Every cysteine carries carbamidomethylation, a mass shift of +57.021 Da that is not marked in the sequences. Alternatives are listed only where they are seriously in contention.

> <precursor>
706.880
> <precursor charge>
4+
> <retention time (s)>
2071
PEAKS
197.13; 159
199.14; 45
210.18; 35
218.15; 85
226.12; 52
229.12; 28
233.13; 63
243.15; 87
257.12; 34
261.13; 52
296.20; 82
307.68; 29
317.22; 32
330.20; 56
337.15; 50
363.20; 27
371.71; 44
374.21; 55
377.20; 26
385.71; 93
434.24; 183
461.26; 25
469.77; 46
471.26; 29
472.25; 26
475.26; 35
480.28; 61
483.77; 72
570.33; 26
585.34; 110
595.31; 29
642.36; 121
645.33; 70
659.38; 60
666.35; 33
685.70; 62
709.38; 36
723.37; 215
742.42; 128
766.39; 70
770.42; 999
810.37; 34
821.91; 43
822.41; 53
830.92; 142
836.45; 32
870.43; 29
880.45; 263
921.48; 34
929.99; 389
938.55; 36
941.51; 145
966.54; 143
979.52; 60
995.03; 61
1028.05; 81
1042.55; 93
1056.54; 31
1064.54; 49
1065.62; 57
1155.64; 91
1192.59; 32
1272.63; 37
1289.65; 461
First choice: LRDSLGQPVVVENKPGAGGNLGADYVAK [0.99]
Elemental formula: C123H202N36O40 | Calculated mass: 2823.4879 Da | Backbone bonds with an ion: 20 of 27 | Taxon: Cupriavidus necator | Order taken from the database: L1-S4, G16-A17, G18-N20, A27-K28
What each peak is: 218.15 = y2, 317.22 = y3, 480.28 = y4, 595.31 = y5, 666.35 = y6, 723.37 = y7, 836.45 = y8, 1064.54 = y11, 1192.59 = y13, 1289.65 = y14, 645.33 = y14++, 709.38 = y15++, 766.39 = y16++, 830.92 = y17++, 880.45 = y18++, 929.99 = y19++, 979.52 = y20++, 1028.05 = y21++, 685.70 = y21+++, 472.25 = b4, 585.34 = b5, 642.36 = b6, 770.42 = b7, 385.71 = b7++, 434.24 = b8++, 966.54 = b9, 483.77 = b9++, 995.03 = b20++, 1272.63 = y14-NH3, 821.91 = y17-H2O++, 822.41 = y17-NH3++, 921.48 = y19-NH3++, 377.20 = b7-NH3++, 475.26 = b9-NH3++, 742.42 = a7, 197.13 = int. PV, 199.14 = int. VV, 226.12 = int. QP, 229.12 = int. VE, 243.15 = int. NK, 296.20 = int. PVV, 471.26 = int. VENK

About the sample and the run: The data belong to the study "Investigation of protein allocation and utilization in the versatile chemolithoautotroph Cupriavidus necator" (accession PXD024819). The sample analysed here came from Cupriavidus necator H16. Bead-beating lysis in urea/TEAB, DTT reduction, chloroacetamide alkylation, Lys-C and trypsin digestion, SPE cleanup; nanoLC C18 (50 cm) 90 min gradient on Q Exactive HF, data-dependent top-8 acquisition, label-free. Experimental condition: strain: H16 (DSM 428); genome: GCA_000009285.2; material: whole cells; setting: chemostat steady state; medium: minimal medium, ammonium limitation (fructose carbon source); dilution rate: 0.25 per hour. For digestion, trypsin was used. Spectra were acquired by HCD fragmentation; the instrument was Q Exactive HF.